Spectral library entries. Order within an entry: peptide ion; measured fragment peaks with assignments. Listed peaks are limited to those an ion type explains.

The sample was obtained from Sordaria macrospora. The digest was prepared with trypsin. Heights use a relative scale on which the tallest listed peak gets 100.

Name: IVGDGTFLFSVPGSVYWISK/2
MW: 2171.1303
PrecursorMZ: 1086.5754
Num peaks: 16
159.092 3 imm W
185.165 11 a2
213.159 3 b2
234.144 12 y2
347.229 4 y3
350.146 3 int YW
504.241 6 int PGSVY
533.306 11 y4
672.329 14 b7-H2O
696.363 19 y5
785.420 4 b8-H2O
1019.518 3 b10-H2O
1036.542 100 y9
1135.611 13 y10
1222.643 20 y11
1223.656 23 y11 iso1
ID confidence: 0.99

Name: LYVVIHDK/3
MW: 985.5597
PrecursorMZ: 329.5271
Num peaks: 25
72.081 40 imm V
84.081 5 imm K-NH3
86.097 99 imm L/I
110.072 11 imm H
129.102 7 y1-H2O
130.086 3 y1-NH3
136.075 100 imm Y
147.113 3 y1
171.149 19 int VV-CO
199.144 6 int VV
249.160 18 a2
251.150 10 int IH
253.093 16 int HD
262.139 11 y2
277.154 4 b2
350.219 10 int VIH
362.208 2 int YVV
366.178 6 int IHD
381.187 4 y3-H2O
399.198 31 y3
465.243 6 int VIHD
494.274 2 y4-H2O
512.282 29 y4
611.350 40 y5
710.411 6 y6
ID confidence: 0.99